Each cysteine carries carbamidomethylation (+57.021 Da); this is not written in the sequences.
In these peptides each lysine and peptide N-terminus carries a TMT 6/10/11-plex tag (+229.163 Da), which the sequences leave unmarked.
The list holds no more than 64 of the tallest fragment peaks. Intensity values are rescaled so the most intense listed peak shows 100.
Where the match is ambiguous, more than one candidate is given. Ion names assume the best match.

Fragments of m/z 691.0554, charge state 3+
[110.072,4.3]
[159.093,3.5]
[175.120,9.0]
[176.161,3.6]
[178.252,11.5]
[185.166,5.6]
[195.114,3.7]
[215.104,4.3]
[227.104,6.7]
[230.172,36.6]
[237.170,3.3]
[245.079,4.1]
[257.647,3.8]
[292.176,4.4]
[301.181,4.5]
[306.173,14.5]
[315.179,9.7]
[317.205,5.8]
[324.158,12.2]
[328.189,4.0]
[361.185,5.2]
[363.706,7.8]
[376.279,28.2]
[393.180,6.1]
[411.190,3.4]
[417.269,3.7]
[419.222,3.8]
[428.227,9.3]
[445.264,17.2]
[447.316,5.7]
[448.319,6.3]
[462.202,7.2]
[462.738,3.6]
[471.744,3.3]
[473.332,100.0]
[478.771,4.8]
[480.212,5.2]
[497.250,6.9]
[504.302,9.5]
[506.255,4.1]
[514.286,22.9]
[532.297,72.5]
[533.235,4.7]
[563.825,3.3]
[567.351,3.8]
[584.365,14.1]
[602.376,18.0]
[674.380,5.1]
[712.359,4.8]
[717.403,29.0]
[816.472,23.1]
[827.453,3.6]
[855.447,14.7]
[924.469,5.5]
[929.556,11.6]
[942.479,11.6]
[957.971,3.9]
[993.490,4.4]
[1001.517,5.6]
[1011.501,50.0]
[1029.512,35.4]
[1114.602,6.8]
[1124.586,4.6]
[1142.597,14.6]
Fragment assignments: [(376.28, "y1+ +K"), (473.33, "y2+ +P"), (237.17, "y2++"), (602.38, "y3+ +E"), (717.40, "y4+ +D"), (816.47, "y5+ +V"), (929.56, "y6+ +I"), (317.21, "b1+ +S"), (445.26, "b2+ +Q"), (532.30, "b3+ +S"), (855.45, "b6+ +PPE"), (942.48, "b7+ +S"), (1029.51, "b8+ +S"), (1142.60, "b9+ +I"), (584.37, "y3-H2O+"), (514.29, "b3-H2O+"), (924.47, "b7-H2O+"), (1011.50, "b8-H2O+"), (1124.59, "b9-H2O+"), (417.27, "a2+"), (504.30, "a3+"), (827.45, "a6+"), (1001.52, "a8+"), (1114.60, "a9+"), (195.11, "internal PP"), (215.10, "internal VD"), (227.10, "internal PE"), (245.08, "internal DE"), (324.16, "internal PPE"), (328.19, "internal IVD"), (411.19, "internal SPPE"), (230.17, "whole tag")]
Sequence: SQSPPESSIIVDEPK
Conf.: almost certain
Elemental formula: C85[13C]8H153N19[15N]2O31; Explained intensity: 76%; Protein's organism: Desulfitobacterium hafniense; Stretches of unproven order: P4-E6

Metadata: The sample originates from Desulfitobacterium hafniense DCB-2. Recorded for this sample: strain: DCB-2; material: cells; extract: OFF-Gel peptide fraction; fraction: 01. Enzyme: trypsin. Spectra were acquired by HCD fragmentation; the instrument was Orbitrap Fusion Lumos.